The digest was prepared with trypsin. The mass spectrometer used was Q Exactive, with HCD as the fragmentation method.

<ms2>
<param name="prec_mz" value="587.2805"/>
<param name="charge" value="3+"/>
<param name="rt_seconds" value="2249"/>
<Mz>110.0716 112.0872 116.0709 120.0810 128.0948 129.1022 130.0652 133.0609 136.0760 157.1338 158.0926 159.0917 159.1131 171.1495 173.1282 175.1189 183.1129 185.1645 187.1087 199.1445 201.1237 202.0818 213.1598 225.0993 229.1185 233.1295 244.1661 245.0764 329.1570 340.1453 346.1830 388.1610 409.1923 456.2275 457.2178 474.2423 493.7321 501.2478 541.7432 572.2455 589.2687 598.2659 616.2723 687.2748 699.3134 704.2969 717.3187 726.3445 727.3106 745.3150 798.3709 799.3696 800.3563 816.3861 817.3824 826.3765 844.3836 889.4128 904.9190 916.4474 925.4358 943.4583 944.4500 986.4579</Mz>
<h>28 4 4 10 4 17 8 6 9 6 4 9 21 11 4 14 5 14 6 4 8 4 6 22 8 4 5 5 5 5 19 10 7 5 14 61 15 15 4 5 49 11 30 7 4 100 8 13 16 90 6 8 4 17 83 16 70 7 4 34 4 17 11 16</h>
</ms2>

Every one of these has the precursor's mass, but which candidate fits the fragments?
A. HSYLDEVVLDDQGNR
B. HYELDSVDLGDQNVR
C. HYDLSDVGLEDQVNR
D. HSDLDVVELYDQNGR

A, which is HSYLDEVVLDDQGNR.

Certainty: confident, 99%
Interpreted peaks:
175.1189  y1
346.1830  y3
474.2423  y4
589.2687  y5
704.2969  y6
817.3824  y7
409.1923  y7^2+
916.4474  y8
225.0993  b2
388.1610  b3
501.2478  b4
616.2723  b5
745.3150  b6
844.3836  b7
943.4583  b8
158.0926  y1-17
329.1570  y3-17
457.2178  y4-17
572.2455  y5-17
687.2748  y6-17
799.3696  y7-18
800.3563  y7-17
598.2659  b5-18
727.3106  b6-18
826.3765  b7-18
925.4358  b8-18
699.3134  b12-17^2+
717.3187  a6
816.3861  a7
171.1495  VV-28 internal
185.1645  VL-28 internal
199.1445  VV internal
201.1237  LD-28 internal
213.1598  VL internal
229.1185  LD internal
245.0764  DE internal
110.0716  imm(H)
112.0872  imm(R-17)
136.0760  imm(Y)